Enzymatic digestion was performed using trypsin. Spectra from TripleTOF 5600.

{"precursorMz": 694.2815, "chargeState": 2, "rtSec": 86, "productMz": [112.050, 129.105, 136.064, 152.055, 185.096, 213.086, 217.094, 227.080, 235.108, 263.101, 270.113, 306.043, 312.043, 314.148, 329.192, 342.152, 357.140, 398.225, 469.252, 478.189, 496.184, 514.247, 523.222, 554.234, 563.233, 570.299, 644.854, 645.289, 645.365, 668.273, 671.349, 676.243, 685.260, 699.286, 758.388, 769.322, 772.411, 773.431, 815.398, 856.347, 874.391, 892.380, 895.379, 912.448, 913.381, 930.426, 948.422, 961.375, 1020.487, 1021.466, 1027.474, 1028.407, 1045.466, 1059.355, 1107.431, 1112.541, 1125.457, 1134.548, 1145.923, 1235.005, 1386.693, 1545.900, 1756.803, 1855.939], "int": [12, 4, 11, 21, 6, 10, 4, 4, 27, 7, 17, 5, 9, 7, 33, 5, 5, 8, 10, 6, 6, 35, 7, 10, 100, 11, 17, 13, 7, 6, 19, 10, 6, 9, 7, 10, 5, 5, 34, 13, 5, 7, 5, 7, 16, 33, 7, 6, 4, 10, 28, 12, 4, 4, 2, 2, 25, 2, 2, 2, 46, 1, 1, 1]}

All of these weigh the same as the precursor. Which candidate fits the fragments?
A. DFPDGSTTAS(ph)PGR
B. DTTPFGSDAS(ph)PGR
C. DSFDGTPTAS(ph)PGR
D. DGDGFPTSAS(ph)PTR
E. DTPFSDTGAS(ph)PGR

Selected: A, DFPDGSTTAS(ph)PGR. b and y ions that find a matching peak: 12 for A, 4 for B, 5 for C, 0 for D and 4 for E.

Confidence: very strong
Annotation:
* 213.086 = PD internal
* 235.108 = a2
* 263.101 = b2
* 329.192 = y3
* 342.152 = b3-H2O
* 357.140 = PDGS internal
* 469.252 = y5-H3PO4
* 478.189 = y4-H2O
* 496.184 = y4
* 514.247 = y11-H3PO4++
* 554.234 = y11-H2O++
* 563.233 = y11++
* 570.299 = y6-H3PO4
* 645.289 = prec-H3PO4++
* 668.273 = y6
* 671.349 = y7-H3PO4
* 758.388 = y8-H3PO4
* 769.322 = y7
* 815.398 = y9-H3PO4
* 856.347 = y8
* 892.380 = b9
* 895.379 = y9-H2O
* 913.381 = y9
* 930.426 = y10-H3PO4
* 961.375 = b10-H3PO4
* 1027.474 = y11-H3PO4
* 1028.407 = y10
* 1059.355 = b10
* 1107.431 = y11-H2O
* 1125.457 = y11